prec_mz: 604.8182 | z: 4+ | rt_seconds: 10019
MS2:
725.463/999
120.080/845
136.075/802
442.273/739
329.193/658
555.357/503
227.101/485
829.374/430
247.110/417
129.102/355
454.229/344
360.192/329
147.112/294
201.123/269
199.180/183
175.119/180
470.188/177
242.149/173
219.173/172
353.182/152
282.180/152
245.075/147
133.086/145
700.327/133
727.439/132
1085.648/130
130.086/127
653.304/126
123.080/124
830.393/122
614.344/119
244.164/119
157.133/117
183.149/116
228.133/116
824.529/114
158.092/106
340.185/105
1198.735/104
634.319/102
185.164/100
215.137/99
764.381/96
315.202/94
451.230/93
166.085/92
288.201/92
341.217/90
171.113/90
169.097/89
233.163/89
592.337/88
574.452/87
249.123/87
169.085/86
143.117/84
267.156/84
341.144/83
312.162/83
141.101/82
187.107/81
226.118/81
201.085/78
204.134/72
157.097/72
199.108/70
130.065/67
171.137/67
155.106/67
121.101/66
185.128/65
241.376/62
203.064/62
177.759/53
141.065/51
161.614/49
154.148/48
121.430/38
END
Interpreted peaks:
y1 175.119
y3 329.193
y4 442.273
y5 555.357
y7 725.463
y8 824.529
y10 1085.648
y11 1198.735
b2 247.110
b3 360.192
b6 700.327
b7 829.374
y1-NH3 158.092
y3-NH3 312.162
int VG-CO 129.102
int GL-CO 143.117
int VG 157.097
int GL 171.113
int PE-CO 199.108
int PQ 226.118
int PE 227.101
int IN 228.133
int DE 245.075
int PEI 340.185
int PQD 341.144
int IPQD 454.229
int PQDE 470.188
F immonium 120.080
Y immonium 136.075
Assignment: VM(+15.99)IPQDEYPEINFVGLLIGPR (prob. 99%)
Modified residues: oxidation on M2
Molecular formula: C111H174N26O32S
Calculated mass: 2415.2508 Da
Mass error: -2.9 ppm
Bond coverage: 12 of 20
From protein: Splicing factor 1 (SF1, Q15637)
Species: Homo sapiens
Measured neutral mass: 2415.244 Da

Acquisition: Organism: Homo sapiens. Sample conditions: run type: fraction series; strain: HEK293; material: cells; dose: 1 mg peptide; fraction: 02. The proteins underwent trypsin digestion. Peptide fragmentation: HCD.